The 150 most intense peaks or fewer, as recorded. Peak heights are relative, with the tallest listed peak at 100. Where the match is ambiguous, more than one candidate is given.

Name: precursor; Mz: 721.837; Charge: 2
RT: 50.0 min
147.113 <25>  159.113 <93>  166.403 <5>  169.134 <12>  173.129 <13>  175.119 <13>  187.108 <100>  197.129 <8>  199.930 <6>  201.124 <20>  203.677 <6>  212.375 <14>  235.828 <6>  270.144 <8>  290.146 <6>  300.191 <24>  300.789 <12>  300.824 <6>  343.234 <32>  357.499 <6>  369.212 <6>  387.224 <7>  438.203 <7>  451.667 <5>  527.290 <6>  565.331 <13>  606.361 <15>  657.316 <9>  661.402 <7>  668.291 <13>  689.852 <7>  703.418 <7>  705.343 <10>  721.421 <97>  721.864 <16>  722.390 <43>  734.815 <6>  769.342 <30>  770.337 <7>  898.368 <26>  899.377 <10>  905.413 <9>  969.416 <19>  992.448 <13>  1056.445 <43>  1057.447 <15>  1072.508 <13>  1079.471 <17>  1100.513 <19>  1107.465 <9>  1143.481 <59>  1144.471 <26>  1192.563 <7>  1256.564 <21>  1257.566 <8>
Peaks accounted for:
y1 +K 147.113
y4 +M(+15.99)SG 438.203
y6 +TE 668.291
y7 +T 769.342
y8 +E 898.368
y9 +A 969.416
y10 +S 1056.445
y11 +S 1143.481
y12 +L 1256.564
b2 +SV 187.108
b3 +L 300.191
b4 +S 387.224
y7-CH4SO 705.343
y10-CH4SO 992.448
y12-CH4SO 1192.563
b4-H2O 369.212
b6-H2O 527.290
a2 159.113
int(LS-CO) 173.129
int(LS) 201.124
y8+i 899.377
y10+i 1057.447
y12+i 1257.566
Candidate: SVLSSAETTEM(+15.99)SGK, probability 99%
Molecular formula: C57H99N15O26S; Theoretical neutral mass: 1441.6606 Da; Matched intensity: 55%; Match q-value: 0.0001

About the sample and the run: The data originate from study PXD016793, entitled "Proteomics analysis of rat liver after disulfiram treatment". Organism of origin: Rattus norvegicus. Recorded for this sample: strain: Sprague-Dawley; material: liver; treatment: disulfiram; dose: 100 mg/kg body weight; medium: standard diet; time: 12 weeks. Protein cleavage by trypsin. Acquisition details: instrument Q Exactive, fragmentation HCD.